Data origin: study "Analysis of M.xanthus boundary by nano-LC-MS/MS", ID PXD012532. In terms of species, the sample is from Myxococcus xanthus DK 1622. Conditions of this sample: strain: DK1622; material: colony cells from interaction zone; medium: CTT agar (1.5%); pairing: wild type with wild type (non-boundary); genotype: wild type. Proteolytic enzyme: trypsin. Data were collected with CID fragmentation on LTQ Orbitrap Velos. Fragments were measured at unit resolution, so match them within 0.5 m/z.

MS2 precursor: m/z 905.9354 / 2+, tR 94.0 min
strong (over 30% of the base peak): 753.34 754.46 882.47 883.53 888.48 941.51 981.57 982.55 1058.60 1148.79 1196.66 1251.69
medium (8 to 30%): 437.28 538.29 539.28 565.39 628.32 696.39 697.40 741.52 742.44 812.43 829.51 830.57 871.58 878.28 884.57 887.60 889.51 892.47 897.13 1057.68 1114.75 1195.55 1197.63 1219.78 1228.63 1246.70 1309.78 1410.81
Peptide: GLETTLDVVEGMQFDR with an M+1 precursor [30%]; or GLETTLDVVEGMQ[Deamidated]FDR [10%]
Peak annotations (top candidate):
y7 882.47
y6 753.34
y8 981.57
y4 565.39
y10 1195.55
b8 829.51
b10 1057.68
y5 696.39
b11 1114.75
y3 437.28